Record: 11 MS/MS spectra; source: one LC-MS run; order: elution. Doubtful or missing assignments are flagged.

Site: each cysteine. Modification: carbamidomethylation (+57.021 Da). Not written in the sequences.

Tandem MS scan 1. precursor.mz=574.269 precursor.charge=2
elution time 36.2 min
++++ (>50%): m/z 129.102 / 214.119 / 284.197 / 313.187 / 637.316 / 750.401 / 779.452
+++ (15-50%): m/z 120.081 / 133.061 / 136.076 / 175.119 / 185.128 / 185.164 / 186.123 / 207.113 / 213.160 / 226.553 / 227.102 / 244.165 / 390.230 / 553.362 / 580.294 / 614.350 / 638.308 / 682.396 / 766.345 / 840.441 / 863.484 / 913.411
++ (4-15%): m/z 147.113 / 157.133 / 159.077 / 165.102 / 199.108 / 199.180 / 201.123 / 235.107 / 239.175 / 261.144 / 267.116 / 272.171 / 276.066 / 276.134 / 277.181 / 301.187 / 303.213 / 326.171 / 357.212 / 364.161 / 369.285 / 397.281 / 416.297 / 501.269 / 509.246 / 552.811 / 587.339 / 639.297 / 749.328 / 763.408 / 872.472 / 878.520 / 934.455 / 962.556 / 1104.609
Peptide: DCGEVTLEPK
Confidence: 90%
Matched intensity: 9%
Cleavages seen: 4 of 9
Annotation: y1+ +K 147.113, y2+ +P 244.165, y5+ +TLE 587.339, y8+ +GEV 872.472, b2+ +DC 276.066, y1-H2O+ 129.102

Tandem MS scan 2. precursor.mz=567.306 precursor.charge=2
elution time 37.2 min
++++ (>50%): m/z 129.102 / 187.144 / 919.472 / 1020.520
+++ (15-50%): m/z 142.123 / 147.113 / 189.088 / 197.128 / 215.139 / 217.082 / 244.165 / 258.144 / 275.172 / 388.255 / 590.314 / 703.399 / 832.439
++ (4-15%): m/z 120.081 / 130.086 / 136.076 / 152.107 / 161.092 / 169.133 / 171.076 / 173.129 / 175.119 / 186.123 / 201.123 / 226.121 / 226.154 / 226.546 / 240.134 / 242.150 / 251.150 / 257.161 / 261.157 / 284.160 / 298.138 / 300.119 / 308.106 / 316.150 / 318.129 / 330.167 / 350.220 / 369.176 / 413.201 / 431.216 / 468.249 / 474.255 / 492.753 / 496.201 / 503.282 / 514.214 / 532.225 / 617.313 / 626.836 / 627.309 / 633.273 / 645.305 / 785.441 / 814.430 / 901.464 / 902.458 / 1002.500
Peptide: ITSELSDIQK
Confidence: 99%
Matched intensity: 72%
Cleavages seen: 9 of 9
Annotation: y1+ +K 147.113, y2+ +Q 275.172, y3+ +I 388.255, y4+ +D 503.282, y5+ +S 590.314, y6+ +L 703.399, y7+ +E 832.439, y8+ +S 919.472, y9+ +T 1020.520, b2+ +IT 215.139, b4+ +SE 431.216, y1-H2O+ 129.102, y1-NH3+ 130.086, y2-H2O+ 257.161, y2-NH3+ 258.144, y7-H2O+ 814.430, y8-H2O+ 901.464, b2-H2O+ 197.128, b3-H2O+ 284.160, b4-H2O+ 413.201, a2+ 187.144, int TS-CO 161.092, int TS-H2O 171.076, int LS-CO 173.129, int TS 189.088, int LS 201.123, int SE 217.082, int IQ 242.150, int LSD-H2O 298.138, int TSE-H2O 300.119, int LSD 316.150, int TSE 318.129, int SEL 330.167

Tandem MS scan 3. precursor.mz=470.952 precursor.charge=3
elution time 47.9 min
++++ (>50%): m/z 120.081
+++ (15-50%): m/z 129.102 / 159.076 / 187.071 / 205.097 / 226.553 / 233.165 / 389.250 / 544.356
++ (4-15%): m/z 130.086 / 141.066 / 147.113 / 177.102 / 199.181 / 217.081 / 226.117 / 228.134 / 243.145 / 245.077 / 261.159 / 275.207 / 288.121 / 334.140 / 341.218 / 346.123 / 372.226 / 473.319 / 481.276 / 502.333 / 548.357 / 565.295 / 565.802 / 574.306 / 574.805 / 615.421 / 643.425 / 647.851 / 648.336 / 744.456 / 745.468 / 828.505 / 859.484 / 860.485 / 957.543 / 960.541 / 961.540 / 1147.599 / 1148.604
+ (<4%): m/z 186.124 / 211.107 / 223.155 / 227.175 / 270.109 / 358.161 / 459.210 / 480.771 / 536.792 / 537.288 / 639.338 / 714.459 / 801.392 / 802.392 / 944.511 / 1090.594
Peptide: VQIIENAVAVARK
Confidence: 90%
Matched intensity: 18%
Cleavages seen: 9 of 12
Annotation: y1+ +K 147.113, y4+ +VAR 473.319, y5+ +A 544.356, y6+ +V 643.425, y7+ +A 714.459, y8+ +N 828.505, y9+ +E 957.543, b2+ +VQ 228.134, b3+ +I 341.218, y1-H2O+ 129.102, y1-NH3+ 130.086, b2-NH3+ 211.107
Probable second peptide in the scan: IFGETDELINKK, charge 3, m/z 469.59; its peaks: b2+ 261.159, y2+ 275.207, y3+ 389.250, y4+ 502.333, y5+ 615.421, y6+ 744.456, y7+ 859.484, y8+ 960.541

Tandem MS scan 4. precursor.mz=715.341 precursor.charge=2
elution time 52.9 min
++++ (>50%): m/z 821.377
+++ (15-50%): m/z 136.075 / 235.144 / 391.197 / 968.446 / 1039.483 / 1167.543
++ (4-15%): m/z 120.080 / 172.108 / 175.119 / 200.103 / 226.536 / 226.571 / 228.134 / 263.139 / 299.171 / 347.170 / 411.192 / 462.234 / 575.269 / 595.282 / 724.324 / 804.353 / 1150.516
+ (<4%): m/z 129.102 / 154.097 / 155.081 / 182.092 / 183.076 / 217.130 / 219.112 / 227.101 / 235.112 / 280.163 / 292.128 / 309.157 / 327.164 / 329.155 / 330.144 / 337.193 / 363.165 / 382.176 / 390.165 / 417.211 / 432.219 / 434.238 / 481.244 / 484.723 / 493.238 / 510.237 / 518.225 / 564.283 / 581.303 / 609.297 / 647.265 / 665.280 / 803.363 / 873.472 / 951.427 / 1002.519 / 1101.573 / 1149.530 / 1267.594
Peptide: YVQAFPEYGAER
Confidence: 99%
Matched intensity: 89%
Cleavages seen: 8 of 11
Annotation: y1+ +R 175.119, y4+ +GAE 432.219, y5+ +Y 595.282, y6+ +E 724.324, y7+ +P 821.377, y7++ 411.192, y8+ +F 968.446, y8++ 484.723, y9+ +A 1039.483, y10+ +Q 1167.543, b2+ +YV 263.139, b3+ +Q 391.197, b4+ +A 462.234, b5+ +F 609.297, y7-H2O+ 803.363, y7-NH3+ 804.353, y8-NH3+ 951.427, y10-H2O+ 1149.530, y10-NH3+ 1150.516, y10-H2O++ 575.269, a2+ 235.144, a4+ 434.238, a5+ 581.303, int QA-CO 172.108, int QA 200.103, int AF 219.112, int PE 227.101, int VQ 228.134, int YGA 292.128, int VQA 299.171, int QAF 347.170, int PEY 390.165, int PEYGA 518.225, int PEYGAE 647.265, imm. F 120.080, imm. Y 136.075

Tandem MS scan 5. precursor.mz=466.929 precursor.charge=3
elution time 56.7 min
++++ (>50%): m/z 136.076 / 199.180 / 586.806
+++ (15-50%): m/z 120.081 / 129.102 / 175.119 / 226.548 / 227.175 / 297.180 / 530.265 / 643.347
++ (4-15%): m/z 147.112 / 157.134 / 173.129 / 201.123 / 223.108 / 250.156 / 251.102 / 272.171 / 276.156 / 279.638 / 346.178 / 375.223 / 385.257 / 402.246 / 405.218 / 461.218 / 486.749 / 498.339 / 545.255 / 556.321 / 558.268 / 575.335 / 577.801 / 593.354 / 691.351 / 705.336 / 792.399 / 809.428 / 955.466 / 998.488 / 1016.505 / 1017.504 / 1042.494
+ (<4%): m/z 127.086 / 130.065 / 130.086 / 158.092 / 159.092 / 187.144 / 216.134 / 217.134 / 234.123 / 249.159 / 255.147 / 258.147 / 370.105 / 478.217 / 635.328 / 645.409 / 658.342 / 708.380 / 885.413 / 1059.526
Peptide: IILSYTDYVRR
Confidence: 99%
Matched intensity: 69%
Cleavages seen: 8 of 10
Annotation: y1+ +R 175.119, y4+ +YVR 593.354, y4++ 297.180, y5+ +D 708.380, y6+ +T 809.428, y6++ 405.218, y7++ +Y 486.749, y8+ +S 1059.526, y8++ 530.265, y9++ +L 586.806, y10++ +I 643.347, b2+ +II 227.175, y1-NH3+ 158.092, y5-NH3+ 691.351, y5-NH3++ 346.178, y6-NH3+ 792.399, y7-NH3+ 955.466, y8-NH3+ 1042.494, y9-H2O++ 577.801, a2+ 199.180, int LS-CO 173.129, int LS 201.123, int SY-CO 223.108, int SY 251.102, imm. Y 136.076

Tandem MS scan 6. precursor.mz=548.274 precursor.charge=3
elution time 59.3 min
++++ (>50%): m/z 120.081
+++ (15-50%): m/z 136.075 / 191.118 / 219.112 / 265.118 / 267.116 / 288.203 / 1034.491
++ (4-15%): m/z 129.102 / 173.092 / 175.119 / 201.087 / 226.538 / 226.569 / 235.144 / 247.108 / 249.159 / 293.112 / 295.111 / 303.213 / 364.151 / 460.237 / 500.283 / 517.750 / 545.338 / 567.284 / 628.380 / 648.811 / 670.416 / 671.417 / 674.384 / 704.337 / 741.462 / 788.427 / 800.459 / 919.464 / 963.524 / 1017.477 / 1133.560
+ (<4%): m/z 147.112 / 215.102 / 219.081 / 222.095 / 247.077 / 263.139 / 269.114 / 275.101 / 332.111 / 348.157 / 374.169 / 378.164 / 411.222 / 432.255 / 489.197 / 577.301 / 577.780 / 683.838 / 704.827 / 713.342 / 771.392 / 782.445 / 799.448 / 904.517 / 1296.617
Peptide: LYESDMYLKPDLR
Confidence: 99%
Matched intensity: 22%
Cleavages seen: 7 of 12
Annotation: y1+ +R 175.119, y2+ +L 288.203, y4+ +PD 500.283, y5+ +K 628.380, y6+ +L 741.462, y7+ +Y 904.517, y11++ 683.838, y9-NH3+ 1133.560, y9-NH3++ 567.284, a2+ 249.159, int ESD 332.111, imm. Y 136.075
Probable second peptide in the scan: FAEYVDMNELEKR, charge 3, m/z 548.60; its peaks: b2+ 219.112, y2+ 303.213, b3+ 348.157, y3+ 432.255, y4+ 545.338, y5+ 674.384, y6+ 788.427, y7+ 919.464, y8+ 1034.491

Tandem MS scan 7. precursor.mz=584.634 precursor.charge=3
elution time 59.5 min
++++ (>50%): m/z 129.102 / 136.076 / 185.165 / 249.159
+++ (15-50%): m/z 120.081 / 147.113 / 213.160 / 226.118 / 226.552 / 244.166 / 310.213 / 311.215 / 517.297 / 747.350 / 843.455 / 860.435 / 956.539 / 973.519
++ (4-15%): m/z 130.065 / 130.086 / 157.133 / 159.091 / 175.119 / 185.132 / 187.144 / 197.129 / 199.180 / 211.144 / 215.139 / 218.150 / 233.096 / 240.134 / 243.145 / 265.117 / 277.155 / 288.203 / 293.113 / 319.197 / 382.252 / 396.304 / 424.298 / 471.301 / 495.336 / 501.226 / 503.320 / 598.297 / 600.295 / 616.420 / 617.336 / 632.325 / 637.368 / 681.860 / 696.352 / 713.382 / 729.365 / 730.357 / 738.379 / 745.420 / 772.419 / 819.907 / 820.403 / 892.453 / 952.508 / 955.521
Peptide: LYEMNKLLDDPTTAK
Confidence: 99%
Matched intensity: 45%
Cleavages seen: 10 of 14
Annotation: y1+ +K 147.113, y2+ +A 218.150, y3+ +T 319.197, y5+ +PT 517.297, y6+ +D 632.325, y7+ +D 747.350, y8+ +L 860.435, y9+ +L 973.519, y13++ 738.379, y14++ +Y 819.907, b2+ +LY 277.155, b7+ 892.453, y1-H2O+ 129.102, y1-NH3+ 130.086, y13-H2O++ 729.365, a2+ 249.159, imm. Y 136.076, y14++ 13C 820.403

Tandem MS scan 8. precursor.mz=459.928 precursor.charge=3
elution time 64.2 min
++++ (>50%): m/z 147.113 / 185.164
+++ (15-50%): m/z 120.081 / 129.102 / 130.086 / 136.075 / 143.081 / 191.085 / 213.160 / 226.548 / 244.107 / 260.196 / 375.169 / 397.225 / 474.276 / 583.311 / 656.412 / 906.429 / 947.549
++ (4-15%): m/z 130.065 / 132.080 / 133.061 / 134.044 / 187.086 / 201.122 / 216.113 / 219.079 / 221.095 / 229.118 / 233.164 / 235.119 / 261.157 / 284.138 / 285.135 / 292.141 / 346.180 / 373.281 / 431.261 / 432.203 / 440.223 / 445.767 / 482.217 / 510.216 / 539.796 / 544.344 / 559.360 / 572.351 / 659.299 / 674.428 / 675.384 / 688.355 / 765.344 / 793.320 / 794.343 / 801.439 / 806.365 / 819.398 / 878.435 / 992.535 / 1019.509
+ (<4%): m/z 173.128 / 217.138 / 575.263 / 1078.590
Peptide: VISMGPHPWLIK
Confidence: 99%
Matched intensity: 47%
Cleavages seen: 9 of 11
Annotation: y1+ +K 147.113, y2+ +I 260.196, y3+ +L 373.281, y4+ +W 559.360, y5+ +P 656.412, y7++ +PH 445.767, y8+ +G 947.549, y8++ 474.276, y9+ +M 1078.590, y9++ 539.796, y10++ +S 583.311, b2+ +VI 213.160, y1-H2O+ 129.102, y1-NH3+ 130.086, a2+ 185.164, int GPH 292.141, int PWL 397.225

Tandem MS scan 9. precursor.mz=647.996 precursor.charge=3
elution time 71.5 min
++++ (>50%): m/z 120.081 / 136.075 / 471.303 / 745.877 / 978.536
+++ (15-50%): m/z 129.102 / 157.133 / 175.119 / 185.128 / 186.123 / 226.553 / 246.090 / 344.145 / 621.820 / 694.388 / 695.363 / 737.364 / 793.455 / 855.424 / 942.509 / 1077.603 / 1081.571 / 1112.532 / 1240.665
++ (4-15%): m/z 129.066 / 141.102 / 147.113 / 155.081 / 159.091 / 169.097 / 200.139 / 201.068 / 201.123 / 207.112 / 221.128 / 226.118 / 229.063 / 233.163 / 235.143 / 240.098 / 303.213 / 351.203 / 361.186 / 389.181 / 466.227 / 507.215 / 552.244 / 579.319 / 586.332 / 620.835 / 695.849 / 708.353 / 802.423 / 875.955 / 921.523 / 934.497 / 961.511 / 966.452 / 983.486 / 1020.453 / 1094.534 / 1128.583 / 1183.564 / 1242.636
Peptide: MNIDDIYVGQVYEVKR
Confidence: 99%
Matched intensity: 30%
Cleavages seen: 8 of 15
Annotation: y1+ +R 175.119, y2+ +K 303.213, y5+ +YEV 694.388, y6+ +V 793.455, y8+ +GQ 978.536, y9+ +V 1077.603, y10+ +Y 1240.665, y10++ 620.835, b2+ +MN 246.090, y8-NH3+ 961.511, b2-NH3+ 229.063, int IDD 344.145, imm. Y 136.075

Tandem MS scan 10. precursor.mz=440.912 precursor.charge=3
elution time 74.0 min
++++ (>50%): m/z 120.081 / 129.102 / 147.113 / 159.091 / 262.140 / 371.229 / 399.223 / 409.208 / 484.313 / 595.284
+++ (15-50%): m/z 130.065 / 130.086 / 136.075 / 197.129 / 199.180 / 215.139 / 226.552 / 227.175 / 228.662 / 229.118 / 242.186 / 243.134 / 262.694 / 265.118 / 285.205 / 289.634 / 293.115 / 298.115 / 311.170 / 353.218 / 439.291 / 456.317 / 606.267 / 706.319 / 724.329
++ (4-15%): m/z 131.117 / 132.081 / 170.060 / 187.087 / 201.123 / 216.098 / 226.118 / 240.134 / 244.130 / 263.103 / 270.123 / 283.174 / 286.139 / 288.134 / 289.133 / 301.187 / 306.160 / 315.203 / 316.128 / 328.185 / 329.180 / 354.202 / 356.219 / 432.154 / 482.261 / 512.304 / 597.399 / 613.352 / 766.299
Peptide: LKEIIEWFDK
Confidence: 50%
Also possible: LKEILEWFDK (50%)
Annotation, assuming the first: y1+ +K 147.113, y2+ +D 262.140, y3+ +F 409.208, y4+ +W 595.284, y5+ +E 724.329, b2+ +LK 242.186, b3+ +E 371.229, b4+ +I 484.313, b5+ +I 597.399, y1-H2O+ 129.102, y1-NH3+ 130.086, y2-H2O+ 244.130, y4-NH3++ 289.634, y5-H2O+ 706.319, b3-H2O+ 353.218, b3-NH3+ 354.202, a4+ 456.317, int II-CO 199.180, int EI-CO 215.139, int II 227.175, int EI 243.134, int FD 263.103, int EW-CO 288.134, int EW 316.128, int EII 356.219, imm. F 120.081, imm. W 159.091

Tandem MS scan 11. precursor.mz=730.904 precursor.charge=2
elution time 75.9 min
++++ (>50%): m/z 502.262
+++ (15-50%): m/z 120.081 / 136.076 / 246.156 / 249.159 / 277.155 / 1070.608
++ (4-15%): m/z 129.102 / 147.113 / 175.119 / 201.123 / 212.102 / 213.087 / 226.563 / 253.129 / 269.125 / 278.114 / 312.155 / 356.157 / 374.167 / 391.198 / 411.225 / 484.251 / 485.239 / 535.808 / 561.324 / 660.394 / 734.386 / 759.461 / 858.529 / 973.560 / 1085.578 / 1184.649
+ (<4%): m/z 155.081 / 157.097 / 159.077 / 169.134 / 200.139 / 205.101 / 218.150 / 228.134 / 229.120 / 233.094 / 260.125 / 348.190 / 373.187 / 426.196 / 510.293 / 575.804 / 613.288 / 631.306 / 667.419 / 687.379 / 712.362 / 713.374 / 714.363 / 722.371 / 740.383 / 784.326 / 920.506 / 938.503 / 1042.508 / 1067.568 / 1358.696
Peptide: IYNPDVVVTELAK
Confidence: 99%
Matched intensity: 43%
Cleavages seen: 9 of 12
Annotation: y1+ +K 147.113, y2+ +A 218.150, y5+ +TEL 561.324, y6+ +V 660.394, y7+ +V 759.461, y8+ +V 858.529, y9+ +D 973.560, y10+ +P 1070.608, y10++ 535.808, y11+ +N 1184.649, b2+ +IY 277.155, b3+ +N 391.198, y1-H2O+ 129.102, y2-H2O+ 200.139, y2-NH3+ 201.123, b3-H2O+ 373.187, b3-NH3+ 374.167, a2+ 249.159, int PDV 312.155, int PDVV 411.225, int NPDV 426.196, int PDVVV 510.293, imm. Y 136.076

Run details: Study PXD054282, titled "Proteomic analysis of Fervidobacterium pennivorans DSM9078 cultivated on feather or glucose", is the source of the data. Sample source (organism): Fervidobacterium pennivorans DSM 9078. The study asks which enzymes the thermophilic anaerobe Fervidobacterium pennivorans DSM 9078 uses to degrade chicken feather keratin. Cells were grown with feather or glucose as the sole carbon source, and both the cellular proteome and the exoproteome were analysed by label-free shotgun proteomics. enzyme=trypsin. Mass spectrometer: Orbitrap Exploris 480.